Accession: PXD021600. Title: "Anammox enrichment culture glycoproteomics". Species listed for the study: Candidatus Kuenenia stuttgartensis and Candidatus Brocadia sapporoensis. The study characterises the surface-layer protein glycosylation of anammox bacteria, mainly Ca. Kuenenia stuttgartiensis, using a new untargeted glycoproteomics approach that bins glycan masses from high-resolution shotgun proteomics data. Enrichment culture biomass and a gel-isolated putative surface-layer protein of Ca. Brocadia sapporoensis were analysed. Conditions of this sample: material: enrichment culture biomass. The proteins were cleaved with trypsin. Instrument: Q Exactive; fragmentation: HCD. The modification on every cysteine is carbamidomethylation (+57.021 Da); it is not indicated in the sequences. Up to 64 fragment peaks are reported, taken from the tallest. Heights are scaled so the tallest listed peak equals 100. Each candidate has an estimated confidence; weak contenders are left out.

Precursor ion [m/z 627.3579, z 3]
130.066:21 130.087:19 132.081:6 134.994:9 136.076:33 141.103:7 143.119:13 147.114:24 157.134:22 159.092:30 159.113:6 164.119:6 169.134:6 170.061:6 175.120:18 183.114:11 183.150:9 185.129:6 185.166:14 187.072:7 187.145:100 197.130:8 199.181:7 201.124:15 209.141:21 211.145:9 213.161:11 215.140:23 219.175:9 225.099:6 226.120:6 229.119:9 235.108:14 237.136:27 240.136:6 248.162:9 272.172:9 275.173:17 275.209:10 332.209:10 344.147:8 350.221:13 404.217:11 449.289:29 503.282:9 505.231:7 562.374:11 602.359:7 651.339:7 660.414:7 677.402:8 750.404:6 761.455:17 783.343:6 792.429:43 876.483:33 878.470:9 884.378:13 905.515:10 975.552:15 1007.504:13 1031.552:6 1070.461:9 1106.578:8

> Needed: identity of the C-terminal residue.
Lysine (K)

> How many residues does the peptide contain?
17 residues in total.

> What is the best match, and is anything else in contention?
HVLVIDDIVDTGNTLKK
Confidence: 0.99

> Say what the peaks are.
147.114 is y1, 275.209 is y2, 660.414 is y6, 761.455 is y7, 876.483 is y8, 975.552 is y9, 237.136 is b2, 350.221 is b3, 449.289 is b4, 562.374 is b5, 677.402 is b6, 792.429 is b7, 905.515 is b8, 130.087 is y1-17, 651.339 is y12-17^2, 332.209 is b3-18, 209.141 is a2, 344.147 is internal IDD
Probably mixed in: TLEDGEKVEFEVVEGAK, 3+, precursor 626.98. Ions: 215.140 is b2, 275.173 is y3, 404.217 is y4, 503.282 is y5, 878.470 is y8, 1007.504 is y9, 1106.578 is y10